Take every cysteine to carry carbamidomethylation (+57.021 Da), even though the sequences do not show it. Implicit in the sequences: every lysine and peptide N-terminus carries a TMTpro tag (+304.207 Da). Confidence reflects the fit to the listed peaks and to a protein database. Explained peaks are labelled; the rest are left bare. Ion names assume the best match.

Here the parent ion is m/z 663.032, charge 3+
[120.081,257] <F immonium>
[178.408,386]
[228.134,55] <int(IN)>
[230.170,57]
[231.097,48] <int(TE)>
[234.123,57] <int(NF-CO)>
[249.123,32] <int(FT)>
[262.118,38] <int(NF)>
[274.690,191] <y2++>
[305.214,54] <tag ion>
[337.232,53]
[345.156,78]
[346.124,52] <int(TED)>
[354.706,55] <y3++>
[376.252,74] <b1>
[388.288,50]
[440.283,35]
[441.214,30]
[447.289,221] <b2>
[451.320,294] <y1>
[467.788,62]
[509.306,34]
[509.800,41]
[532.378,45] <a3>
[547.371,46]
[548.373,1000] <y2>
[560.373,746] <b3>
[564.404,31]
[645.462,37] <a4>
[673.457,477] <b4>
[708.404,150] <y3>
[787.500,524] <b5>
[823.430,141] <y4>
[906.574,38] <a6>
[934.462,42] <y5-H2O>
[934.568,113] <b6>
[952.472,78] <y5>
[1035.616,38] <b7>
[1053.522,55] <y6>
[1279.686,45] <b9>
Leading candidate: AALINFTEDCPK
How sure: confident
PTMs: only the fixed ones; Formula: C76[13C]14H145N17[15N]4O26S; Calculated mass: 1986.0741 Da; Bonds covered: 11 of 11; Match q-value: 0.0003; From protein: Importin-5 (IPO5, O00410); Protein's organism: Homo sapiens; Observed mass: 1986.074 Da; Peptide ends: one end was not made by the enzyme

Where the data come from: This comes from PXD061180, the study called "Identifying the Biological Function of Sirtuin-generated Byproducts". The sample was obtained from Homo sapiens. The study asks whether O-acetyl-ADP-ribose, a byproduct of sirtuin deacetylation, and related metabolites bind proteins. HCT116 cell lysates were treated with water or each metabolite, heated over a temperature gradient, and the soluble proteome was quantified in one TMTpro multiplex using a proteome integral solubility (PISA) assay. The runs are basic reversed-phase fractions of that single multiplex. Proteins were proteolysed with trypsin. How were the spectra acquired? On Orbitrap Fusion Lumos, using HCD.